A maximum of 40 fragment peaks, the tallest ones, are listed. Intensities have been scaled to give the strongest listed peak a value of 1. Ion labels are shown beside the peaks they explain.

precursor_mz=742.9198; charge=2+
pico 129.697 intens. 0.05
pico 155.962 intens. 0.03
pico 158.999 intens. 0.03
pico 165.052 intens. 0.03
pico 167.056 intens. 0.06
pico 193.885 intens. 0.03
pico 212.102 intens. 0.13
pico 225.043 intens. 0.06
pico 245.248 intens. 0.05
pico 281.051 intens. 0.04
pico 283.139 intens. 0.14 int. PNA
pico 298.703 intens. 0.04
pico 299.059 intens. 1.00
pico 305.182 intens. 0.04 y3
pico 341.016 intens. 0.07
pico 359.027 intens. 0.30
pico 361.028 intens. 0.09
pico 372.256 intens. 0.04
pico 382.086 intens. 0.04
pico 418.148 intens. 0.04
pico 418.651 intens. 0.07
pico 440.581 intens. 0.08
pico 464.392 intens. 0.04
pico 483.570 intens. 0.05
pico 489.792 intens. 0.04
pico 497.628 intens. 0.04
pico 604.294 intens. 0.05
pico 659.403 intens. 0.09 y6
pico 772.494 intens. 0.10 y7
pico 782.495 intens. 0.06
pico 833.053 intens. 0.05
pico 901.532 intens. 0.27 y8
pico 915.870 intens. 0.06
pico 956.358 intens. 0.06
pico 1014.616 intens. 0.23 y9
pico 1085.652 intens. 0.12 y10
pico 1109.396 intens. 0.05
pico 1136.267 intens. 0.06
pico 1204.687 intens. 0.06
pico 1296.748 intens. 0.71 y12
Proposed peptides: {"TSPNALELLQLSAK": "99%"}
Modifications: none; Formula: C65H113N17O22; Matched intensity: 37%; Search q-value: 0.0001; Observed mass: 1483.825 Da; Residues whose order the peaks leave open: T1-S2, P3-N4, L9-L11, S12-K14

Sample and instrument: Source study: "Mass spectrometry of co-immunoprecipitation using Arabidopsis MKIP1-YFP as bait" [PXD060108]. Organism of origin: Arabidopsis thaliana. Sample details: strain: Col-0; extract: anti-YFP co-immunoprecipitate. The proteins were cleaved with trypsin. For these measurements the instrument was Q Exactive. Charge deconvolution was applied to those fragments whose charge was readable.